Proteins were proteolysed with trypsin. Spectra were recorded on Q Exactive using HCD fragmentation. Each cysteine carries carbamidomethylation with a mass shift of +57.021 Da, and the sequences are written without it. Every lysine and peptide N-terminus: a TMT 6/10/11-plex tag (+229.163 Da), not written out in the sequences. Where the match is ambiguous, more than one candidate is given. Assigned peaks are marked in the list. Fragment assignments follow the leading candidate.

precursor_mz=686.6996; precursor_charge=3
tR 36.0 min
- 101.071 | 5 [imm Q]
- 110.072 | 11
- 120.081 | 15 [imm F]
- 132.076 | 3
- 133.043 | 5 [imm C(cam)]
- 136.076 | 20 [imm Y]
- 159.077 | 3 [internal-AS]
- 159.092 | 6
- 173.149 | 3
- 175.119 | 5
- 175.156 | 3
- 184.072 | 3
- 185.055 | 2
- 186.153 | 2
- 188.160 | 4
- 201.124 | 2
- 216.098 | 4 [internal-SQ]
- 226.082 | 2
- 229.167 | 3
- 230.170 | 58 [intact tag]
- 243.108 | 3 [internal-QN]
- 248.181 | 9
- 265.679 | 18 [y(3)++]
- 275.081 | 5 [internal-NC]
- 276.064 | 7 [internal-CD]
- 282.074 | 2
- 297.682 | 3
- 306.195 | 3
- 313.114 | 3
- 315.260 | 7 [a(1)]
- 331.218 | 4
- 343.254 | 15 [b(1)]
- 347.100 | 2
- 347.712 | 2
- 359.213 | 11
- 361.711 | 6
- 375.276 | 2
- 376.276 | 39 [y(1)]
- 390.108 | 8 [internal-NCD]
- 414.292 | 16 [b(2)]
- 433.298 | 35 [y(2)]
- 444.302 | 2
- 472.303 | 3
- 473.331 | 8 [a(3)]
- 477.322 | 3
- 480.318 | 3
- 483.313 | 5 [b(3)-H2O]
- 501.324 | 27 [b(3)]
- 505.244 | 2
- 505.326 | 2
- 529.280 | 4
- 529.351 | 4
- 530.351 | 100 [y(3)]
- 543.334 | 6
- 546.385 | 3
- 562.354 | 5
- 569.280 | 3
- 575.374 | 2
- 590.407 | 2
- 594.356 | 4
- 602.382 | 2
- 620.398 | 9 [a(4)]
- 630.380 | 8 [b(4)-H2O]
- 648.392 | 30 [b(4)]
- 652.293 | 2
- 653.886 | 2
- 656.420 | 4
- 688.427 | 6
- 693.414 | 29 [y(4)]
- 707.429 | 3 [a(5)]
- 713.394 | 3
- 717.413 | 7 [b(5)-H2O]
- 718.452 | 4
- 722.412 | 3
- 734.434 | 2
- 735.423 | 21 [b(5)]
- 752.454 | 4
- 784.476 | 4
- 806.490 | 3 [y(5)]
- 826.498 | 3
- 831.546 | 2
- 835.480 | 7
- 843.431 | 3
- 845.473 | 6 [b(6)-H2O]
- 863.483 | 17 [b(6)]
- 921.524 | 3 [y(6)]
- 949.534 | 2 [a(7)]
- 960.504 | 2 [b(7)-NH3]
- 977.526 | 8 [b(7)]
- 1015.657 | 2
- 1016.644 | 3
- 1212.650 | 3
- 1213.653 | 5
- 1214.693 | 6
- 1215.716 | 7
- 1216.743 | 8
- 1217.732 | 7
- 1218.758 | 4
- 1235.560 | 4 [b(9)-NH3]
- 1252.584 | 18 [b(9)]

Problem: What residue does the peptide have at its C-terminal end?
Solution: Lysine (K)

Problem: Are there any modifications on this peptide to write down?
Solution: No, nothing to report.

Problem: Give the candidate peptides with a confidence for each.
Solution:
#1 IASFSQNCDIYPGK: 99%

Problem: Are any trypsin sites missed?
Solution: Count: 0.

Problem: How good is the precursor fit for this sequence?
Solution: Calculated m/z: 686.6959; error: +5.4 ppm.